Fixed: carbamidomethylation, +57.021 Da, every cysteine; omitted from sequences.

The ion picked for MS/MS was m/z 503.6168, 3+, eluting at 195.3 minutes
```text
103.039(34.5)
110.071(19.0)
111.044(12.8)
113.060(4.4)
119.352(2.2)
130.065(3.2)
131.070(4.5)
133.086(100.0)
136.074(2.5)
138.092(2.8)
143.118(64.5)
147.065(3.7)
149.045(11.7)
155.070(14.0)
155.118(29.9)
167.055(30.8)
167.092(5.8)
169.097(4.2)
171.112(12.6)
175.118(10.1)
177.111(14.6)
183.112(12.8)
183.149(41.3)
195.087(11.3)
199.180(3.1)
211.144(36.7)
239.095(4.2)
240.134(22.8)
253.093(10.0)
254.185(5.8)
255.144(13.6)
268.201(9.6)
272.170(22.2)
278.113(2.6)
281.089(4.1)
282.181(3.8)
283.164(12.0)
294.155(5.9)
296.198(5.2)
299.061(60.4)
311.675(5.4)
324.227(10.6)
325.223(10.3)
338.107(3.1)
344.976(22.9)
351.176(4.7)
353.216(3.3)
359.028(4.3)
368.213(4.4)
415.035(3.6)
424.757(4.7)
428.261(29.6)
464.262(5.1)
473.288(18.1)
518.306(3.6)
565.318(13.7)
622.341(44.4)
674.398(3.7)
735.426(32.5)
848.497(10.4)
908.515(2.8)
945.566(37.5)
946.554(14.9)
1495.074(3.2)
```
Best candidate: AVS[Phospho]ILPLLGHGVPR (secure)
Modifications: phosphorylation on S3
Molecular formula: C66H114N19O19P
Theoretical neutral mass: 1507.8276 Da
Matched intensity: 42%
Backbone bonds with an ion: 10 of 13
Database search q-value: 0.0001
Residues the ladder does not order: A1-V2, G11-V12
Ion assignments:
```text
103.039(34.5) = ?
110.071(19.0) = imm(H)
111.044(12.8) = ?
113.060(4.4) = ?
119.352(2.2) = ?
130.065(3.2) = ?
131.070(4.5) = ?
133.086(100.0) = ?
136.074(2.5) = ?
138.092(2.8) = ?
143.118(64.5) = a2
147.065(3.7) = ?
149.045(11.7) = ?
155.070(14.0) = ?
155.118(29.9) = ?
167.055(30.8) = ?
167.092(5.8) = ?
169.097(4.2) = ?
171.112(12.6) = b2
175.118(10.1) = y1
177.111(14.6) = ?
183.112(12.8) = ?
183.149(41.3) = ?
195.087(11.3) = ?
199.180(3.1) = ?
211.144(36.7) = ?
239.095(4.2) = ?
240.134(22.8) = b3-H3PO4
253.093(10.0) = ?
254.185(5.8) = ?
255.144(13.6) = y2-NH3
268.201(9.6) = ?
272.170(22.2) = y2
278.113(2.6) = ?
281.089(4.1) = ?
282.181(3.8) = ?
283.164(12.0) = y5++
294.155(5.9) = int HGV
296.198(5.2) = ?
299.061(60.4) = ?
311.675(5.4) = y6++
324.227(10.6) = int ILP
325.223(10.3) = ?
338.107(3.1) = b3
344.976(22.9) = ?
351.176(4.7) = int GHGV
353.216(3.3) = b4-H3PO4
359.028(4.3) = ?
368.213(4.4) = y7++
415.035(3.6) = ?
424.757(4.7) = y8++
428.261(29.6) = y4
464.262(5.1) = ?
473.288(18.1) = y9++
518.306(3.6) = int PLLGH
565.318(13.7) = y5
622.341(44.4) = y6
674.398(3.7) = ?
735.426(32.5) = y7
848.497(10.4) = y8
908.515(2.8) = ?
945.566(37.5) = y9
946.554(14.9) = ?
1495.074(3.2) = ?
```

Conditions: organism=Homo sapiens. Sample conditions: health: multiple myeloma; strain: MM.1S; extract: phosphopeptide enrichment (Fe3+-IMAC). Cleaved with trypsin. Mass spectrometer Q Exactive Plus, fragmentation HCD.